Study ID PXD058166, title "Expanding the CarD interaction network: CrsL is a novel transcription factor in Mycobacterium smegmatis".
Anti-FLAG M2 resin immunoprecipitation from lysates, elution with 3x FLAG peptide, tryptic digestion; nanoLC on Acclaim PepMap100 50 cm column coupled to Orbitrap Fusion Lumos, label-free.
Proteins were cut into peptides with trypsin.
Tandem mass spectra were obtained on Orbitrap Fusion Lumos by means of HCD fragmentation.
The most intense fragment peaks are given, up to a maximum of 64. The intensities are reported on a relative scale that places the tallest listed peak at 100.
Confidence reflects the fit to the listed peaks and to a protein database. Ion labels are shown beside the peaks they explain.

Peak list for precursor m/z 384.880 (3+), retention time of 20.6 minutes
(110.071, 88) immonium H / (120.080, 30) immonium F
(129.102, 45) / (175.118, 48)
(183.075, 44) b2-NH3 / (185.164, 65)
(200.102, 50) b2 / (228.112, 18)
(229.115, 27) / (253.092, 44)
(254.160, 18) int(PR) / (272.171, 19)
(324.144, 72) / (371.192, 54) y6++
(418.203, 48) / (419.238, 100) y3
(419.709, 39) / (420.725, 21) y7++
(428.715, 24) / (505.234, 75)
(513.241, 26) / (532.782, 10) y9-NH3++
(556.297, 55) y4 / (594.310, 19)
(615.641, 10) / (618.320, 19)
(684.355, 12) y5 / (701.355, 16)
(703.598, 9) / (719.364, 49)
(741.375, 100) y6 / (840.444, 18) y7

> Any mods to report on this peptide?
None to report.

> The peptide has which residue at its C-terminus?
Residue: phenylalanine (F).

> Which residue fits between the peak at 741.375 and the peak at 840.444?
Gap 99.069: valine (V), residue mass 99.068.

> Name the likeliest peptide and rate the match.
AQLVGQHPRF
Certainty: high, 99%
Close rivals: n/a
Further peaks fit a co-eluting peptide: LWHTLSGGER, 3+, precursor 385.87. Ions: 175.12 y1, 418.20 y4, 505.23 y5, 618.32 y6, 719.36 y7